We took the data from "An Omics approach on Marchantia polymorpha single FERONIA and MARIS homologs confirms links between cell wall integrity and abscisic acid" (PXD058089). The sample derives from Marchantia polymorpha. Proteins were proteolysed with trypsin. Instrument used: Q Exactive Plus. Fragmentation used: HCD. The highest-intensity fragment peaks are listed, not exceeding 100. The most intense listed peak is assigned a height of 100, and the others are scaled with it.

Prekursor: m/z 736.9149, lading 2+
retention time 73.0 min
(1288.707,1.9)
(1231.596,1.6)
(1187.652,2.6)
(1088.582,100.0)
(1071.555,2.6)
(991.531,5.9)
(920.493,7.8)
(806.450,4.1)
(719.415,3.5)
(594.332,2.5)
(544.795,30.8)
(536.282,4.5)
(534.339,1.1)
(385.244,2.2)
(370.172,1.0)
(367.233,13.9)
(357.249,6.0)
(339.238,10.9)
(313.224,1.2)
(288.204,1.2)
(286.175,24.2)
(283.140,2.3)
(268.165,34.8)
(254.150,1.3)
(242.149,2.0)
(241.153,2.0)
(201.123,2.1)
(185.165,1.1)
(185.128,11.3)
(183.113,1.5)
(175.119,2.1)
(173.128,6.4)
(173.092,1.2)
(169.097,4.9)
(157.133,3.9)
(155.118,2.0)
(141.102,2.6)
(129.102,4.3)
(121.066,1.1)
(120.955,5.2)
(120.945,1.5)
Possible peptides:
1. LATVPANSGQFVIR: secure, 99%
Formula: C66H109N19O19
Calculated mass: 1471.8147 Da
Precursor mass error: +0.4 ppm
Bonds covered: 10 of 13
Measured neutral mass: 1471.815 Da
Assigned peaks: internal PA-CO (141.102) | a2 (157.133) | internal PA (169.097) | internal AT (173.092) | internal TV-CO (173.128) | y1 (175.119) | internal TV-H2O (183.113) | b2 (185.128) | internal TV (201.123) | b3-H2O (268.165) | internal PAN (283.140) | b3 (286.175) | y2 (288.204) | a4 (357.249) | b4-H2O (367.233) | internal PANS (370.172) | b4 (385.244) | y4 (534.339) | y10-NH3 2+ (536.282) | y10 2+ (544.795) | y11 2+ (594.332) | y6 (719.415) | y7 (806.450) | y8 (920.493) | y9 (991.531) | y10-NH3 (1071.555) | y10 (1088.582) | y11 (1187.652) | y12 (1288.707)